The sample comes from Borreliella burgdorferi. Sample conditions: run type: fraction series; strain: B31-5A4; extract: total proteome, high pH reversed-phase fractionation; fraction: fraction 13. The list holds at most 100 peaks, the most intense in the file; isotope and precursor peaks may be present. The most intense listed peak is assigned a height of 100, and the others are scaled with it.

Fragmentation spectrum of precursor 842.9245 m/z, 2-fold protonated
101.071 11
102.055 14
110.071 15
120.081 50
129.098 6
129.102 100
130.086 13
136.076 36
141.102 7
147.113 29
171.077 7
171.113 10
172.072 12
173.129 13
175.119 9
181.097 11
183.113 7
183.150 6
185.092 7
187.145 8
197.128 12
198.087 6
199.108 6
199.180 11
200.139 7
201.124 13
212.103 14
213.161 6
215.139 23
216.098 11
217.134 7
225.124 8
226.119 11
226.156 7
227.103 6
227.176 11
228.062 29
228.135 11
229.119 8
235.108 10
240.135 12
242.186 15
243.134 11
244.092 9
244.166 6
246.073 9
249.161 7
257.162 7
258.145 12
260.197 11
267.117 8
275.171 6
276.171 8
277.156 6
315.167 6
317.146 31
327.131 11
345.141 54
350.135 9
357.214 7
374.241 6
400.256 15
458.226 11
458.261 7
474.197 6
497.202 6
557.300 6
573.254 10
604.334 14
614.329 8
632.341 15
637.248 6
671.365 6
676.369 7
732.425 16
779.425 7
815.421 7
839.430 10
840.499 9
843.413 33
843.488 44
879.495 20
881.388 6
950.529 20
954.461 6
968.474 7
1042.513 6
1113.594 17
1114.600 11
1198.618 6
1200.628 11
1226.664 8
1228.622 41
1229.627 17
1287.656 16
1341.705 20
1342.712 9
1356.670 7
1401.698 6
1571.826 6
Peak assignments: 147.113 is y1+ | 275.171 is y2+ | 374.241 is y3+ | 604.334 is y5+ | 732.425 is y6+ | 879.495 is y7+ | 950.529 is y8+ | 1113.594 is y9+ | 557.300 is y9++ | 1228.622 is y10+ | 1341.705 is y11+ | 129.102 is y1-H2O+ | 130.086 is y1-NH3+ | 257.162 is y2-H2O+ | 258.145 is y2-NH3+ | 357.214 is y3-NH3+ | 102.055 is a1+ | 350.135 is DYA internal | 458.226 is TEVQ internal | 458.261 is KTEV internal | 497.202 is DYAF internal | 101.071 is imm. Q | 120.081 is imm. F | 136.076 is imm. Y | 1114.600 is y9+ 13C | 1229.627 is y10+ 13C | 1342.712 is y11+ 13C
Possible identities:
#1 [Acetyl]-SDVIDYAFKTEVQK [99%]
Backbone bonds with an ion: 10 of 13